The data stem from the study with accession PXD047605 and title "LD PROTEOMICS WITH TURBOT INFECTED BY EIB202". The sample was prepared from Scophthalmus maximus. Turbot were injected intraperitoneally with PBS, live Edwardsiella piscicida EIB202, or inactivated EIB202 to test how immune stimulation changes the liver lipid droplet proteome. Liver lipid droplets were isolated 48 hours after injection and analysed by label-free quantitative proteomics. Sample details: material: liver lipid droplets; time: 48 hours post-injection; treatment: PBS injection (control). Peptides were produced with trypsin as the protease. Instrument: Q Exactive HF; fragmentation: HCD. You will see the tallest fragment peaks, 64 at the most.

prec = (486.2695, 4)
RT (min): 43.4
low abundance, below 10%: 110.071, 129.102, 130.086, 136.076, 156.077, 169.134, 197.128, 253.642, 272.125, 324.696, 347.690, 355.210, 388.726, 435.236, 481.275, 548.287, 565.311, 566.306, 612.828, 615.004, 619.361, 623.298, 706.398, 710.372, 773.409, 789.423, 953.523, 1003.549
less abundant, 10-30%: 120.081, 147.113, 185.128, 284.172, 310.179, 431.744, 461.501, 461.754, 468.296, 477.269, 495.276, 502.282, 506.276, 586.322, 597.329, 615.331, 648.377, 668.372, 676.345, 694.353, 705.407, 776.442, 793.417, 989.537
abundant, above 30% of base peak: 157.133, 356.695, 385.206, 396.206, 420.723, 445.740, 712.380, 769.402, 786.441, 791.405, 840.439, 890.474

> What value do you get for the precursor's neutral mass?
Neutral mass = 4 × (m/z − 1.00728) = 1941.049 Da.

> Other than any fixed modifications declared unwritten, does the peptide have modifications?
Yes, the following: oxidation on M15.

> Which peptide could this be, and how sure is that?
{"VPSIHAIGDVIAGPM[+15.9949]LAHK": "99%"}

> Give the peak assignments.
147.113 is y1 | 284.172 is y2 | 355.210 is y3 | 468.296 is y4 | 615.331 is y5 | 712.380 is y6 | 356.695 is y6^2 | 769.402 is y7 | 385.206 is y7^2 | 840.439 is y8 | 420.723 is y8^2 | 953.523 is y9 | 477.269 is y9^2 | 612.828 is y12^2 | 773.409 is y15^2 | 615.004 is y18^3 | 461.501 is y18^4 | 197.128 is b2 | 890.474 is b9 | 445.740 is b9^2 | 989.537 is b10 | 495.276 is b10^2 | 129.102 is y1-18 | 130.086 is y1-17 | 324.696 is y6-64^2 | 705.407 is y7-64 | 776.442 is y8-64 | 388.726 is y8-64^2 | 169.134 is a2 | 157.133 is int(AI-28) | 185.128 is int(AI) | 272.125 is int(GDV) | 435.236 is int(PSIH) | 506.276 is int(PSIHA) | 619.361 is int(PSIHAI) | 110.071 is imm. H | 461.754 is y18^4 isotope